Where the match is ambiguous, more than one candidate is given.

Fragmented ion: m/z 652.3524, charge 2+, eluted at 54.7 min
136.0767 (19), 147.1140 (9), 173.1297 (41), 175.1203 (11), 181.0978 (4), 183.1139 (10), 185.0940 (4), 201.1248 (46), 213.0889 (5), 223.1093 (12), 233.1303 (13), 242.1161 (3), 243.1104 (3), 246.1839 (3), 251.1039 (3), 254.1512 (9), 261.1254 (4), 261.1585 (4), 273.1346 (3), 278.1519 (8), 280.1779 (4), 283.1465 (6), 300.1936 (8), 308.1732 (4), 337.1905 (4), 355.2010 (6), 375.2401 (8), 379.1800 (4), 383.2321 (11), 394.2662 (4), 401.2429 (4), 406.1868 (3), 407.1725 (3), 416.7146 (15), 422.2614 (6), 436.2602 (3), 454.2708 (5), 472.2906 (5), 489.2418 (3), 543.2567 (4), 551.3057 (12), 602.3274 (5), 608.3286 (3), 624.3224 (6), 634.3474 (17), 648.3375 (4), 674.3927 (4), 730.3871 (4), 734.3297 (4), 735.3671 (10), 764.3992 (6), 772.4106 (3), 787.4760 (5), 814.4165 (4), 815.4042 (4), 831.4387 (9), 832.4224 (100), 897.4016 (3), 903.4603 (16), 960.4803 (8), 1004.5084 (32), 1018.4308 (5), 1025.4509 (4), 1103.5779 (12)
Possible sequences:
  SIVTAPSGTDVTR 99%
Mods: none
Molecular formula: C54H94N16O21
Error: +9.4 ppm
Backbone bonds with an ion: 8 of 12
Protein: Uncharacterized protein (A0A8R2QZV4)
Protein's organism: Bombyx mori
Order not shown by the fragments: S1-I2, G8-D10, V11-T12
Ions assigned:
136.0767 19 unassigned
147.1140 9 unassigned
173.1297 41 a2
175.1203 11 y1
181.0978 4 unassigned
183.1139 10 b2-H2O
185.0940 4 int(PS)
201.1248 46 b2
213.0889 5 unassigned
223.1093 12 unassigned
233.1303 13 unassigned
242.1161 3 int(PSG)
243.1104 3 unassigned
246.1839 3 unassigned
251.1039 3 unassigned
254.1512 9 unassigned
261.1254 4 unassigned
261.1585 4 unassigned
273.1346 3 unassigned
278.1519 8 unassigned
280.1779 4 unassigned
283.1465 6 unassigned
300.1936 8 b3
308.1732 4 unassigned
337.1905 4 unassigned
355.2010 6 unassigned
375.2401 8 y3
379.1800 4 unassigned
383.2321 11 b4-H2O
394.2662 4 unassigned
401.2429 4 b4
406.1868 3 unassigned
407.1725 3 unassigned
416.7146 15 y8^2
422.2614 6 unassigned
436.2602 3 unassigned
454.2708 5 b5-H2O
472.2906 5 unassigned
489.2418 3 unassigned
543.2567 4 unassigned
551.3057 12 unassigned
602.3274 5 unassigned
608.3286 3 unassigned
624.3224 6 unassigned
634.3474 17 unassigned
648.3375 4 y6
674.3927 4 unassigned
730.3871 4 unassigned
734.3297 4 unassigned
735.3671 10 y7
764.3992 6 unassigned
772.4106 3 unassigned
787.4760 5 unassigned
814.4165 4 y8-H2O
815.4042 4 unassigned
831.4387 9 unassigned
832.4224 100 y8
897.4016 3 unassigned
903.4603 16 y9
960.4803 8 unassigned
1004.5084 32 y10
1018.4308 5 unassigned
1025.4509 4 unassigned
1103.5779 12 y11

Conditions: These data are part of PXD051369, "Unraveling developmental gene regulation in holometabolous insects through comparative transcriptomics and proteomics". Organism of origin: Bombyx mori. Experimental condition: material: whole animal; time: egg, freshly laid (white); stage: egg. The protease here was trypsin. The peptide ions were fragmented by HCD; the mass spectrometer was Orbitrap Exploris 480.